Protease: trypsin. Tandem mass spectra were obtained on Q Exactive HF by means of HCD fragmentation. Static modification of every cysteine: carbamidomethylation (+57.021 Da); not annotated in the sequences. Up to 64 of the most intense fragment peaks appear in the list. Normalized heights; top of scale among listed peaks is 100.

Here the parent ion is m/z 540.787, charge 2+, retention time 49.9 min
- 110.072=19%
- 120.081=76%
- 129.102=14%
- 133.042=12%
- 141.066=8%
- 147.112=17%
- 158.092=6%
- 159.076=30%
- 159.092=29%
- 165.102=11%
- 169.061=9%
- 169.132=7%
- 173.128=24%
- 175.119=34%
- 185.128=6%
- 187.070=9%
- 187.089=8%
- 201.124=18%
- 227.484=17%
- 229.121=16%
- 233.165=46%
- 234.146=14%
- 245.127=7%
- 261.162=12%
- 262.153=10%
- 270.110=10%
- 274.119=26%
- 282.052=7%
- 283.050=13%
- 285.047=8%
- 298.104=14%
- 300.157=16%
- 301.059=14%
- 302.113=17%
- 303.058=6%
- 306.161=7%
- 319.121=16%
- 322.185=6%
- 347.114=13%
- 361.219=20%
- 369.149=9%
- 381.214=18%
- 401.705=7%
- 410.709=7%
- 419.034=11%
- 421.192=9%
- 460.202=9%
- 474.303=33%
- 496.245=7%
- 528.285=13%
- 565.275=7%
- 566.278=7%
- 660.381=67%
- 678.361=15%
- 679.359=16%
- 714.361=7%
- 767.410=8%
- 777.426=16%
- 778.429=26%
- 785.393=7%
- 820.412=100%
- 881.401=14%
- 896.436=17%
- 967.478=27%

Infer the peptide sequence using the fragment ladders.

With m/z 540.787 and charge 2+, the precursor has a neutral mass of 1079.559 Da.

Reading the y ions from the C-terminus, with water plus a proton (19.018) as the start:
y1 175.119: +156.101 = R
y2 262.153: +87.034 = S
y3 361.219: +99.066 = V
y4 474.303: +113.084 = L/I
y5 660.381: +186.078 = W
y6 820.412: +160.031 = C(+57.02)
y7 967.478: +147.066 = F
From the final y ion to the whole peptide (MH+): 113.09 = L/I

The b-ion series, read from the N-terminus, with a start of 1.007 (one proton):
b2 261.162: +260.155 = a gap (could be F + L/I, in either order)
b3 421.192: +160.030 = C(+57.02)

The peptide comes out as LFCWIVSR, calculated mass 1079.559 Da. Note that the steps do not separate L from I.

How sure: very high
Ions assigned: imm F = 120.081 | imm C(cam) = 133.042 | y1-NH3 = 158.092 | imm W = 159.092 | y1 = 175.119 | a2 = 233.165 | y2-NH3 = 245.127 | b2 = 261.162 | y2 = 262.153 | int CW-CO = 319.121 | y5-NH3^2+ = 322.185 | int CW = 347.114 | y3 = 361.219 | y6-H2O^2+ = 401.705 | y6^2+ = 410.709 | b3 = 421.192 | int CWI = 460.202 | y4 = 474.303 | y5 = 660.381 | y6 = 820.412 | y7 = 967.478